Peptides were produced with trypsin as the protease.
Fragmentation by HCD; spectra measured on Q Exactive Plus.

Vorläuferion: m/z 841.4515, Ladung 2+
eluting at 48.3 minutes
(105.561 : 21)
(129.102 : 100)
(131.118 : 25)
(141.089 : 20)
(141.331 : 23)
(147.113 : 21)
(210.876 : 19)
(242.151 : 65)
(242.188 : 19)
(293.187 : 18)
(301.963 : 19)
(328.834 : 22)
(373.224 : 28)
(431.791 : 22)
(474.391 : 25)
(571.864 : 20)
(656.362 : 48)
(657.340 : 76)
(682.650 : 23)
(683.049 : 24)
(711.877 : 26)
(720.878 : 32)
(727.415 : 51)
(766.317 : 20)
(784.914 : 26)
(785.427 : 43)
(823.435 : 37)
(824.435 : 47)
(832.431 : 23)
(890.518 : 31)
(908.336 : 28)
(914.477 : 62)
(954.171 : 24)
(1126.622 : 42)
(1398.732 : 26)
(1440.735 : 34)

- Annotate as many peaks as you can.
  129.102: y1-H2O; 147.113: y1; 242.151: b2; 373.224: internal KPF; 656.362: y11^2; 657.340: y5; 711.877: y12-H2O^2; 720.878: y12^2; 784.914: y13^2; 785.427: y6; 914.477: y7; 1126.622: y9; 1398.732: b12; 1440.735: y12

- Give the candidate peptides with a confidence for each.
  IQEGQLVEKPFEHK, secure, 99%

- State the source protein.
  ABC transporter domain-containing protein (AXG93_531s1050, A0A176VQF0), residues 569 to 582 (other genes whose proteins hold it: 1).

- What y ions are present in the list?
  y1, y5, y6, y7, y9, y11, y12 and y13.

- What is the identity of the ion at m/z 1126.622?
  The annotation at m/z 1126.622 is y9, which stands for the last 9 residues (LVEKPFEHK), charge 1+.

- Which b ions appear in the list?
  b2 and b12.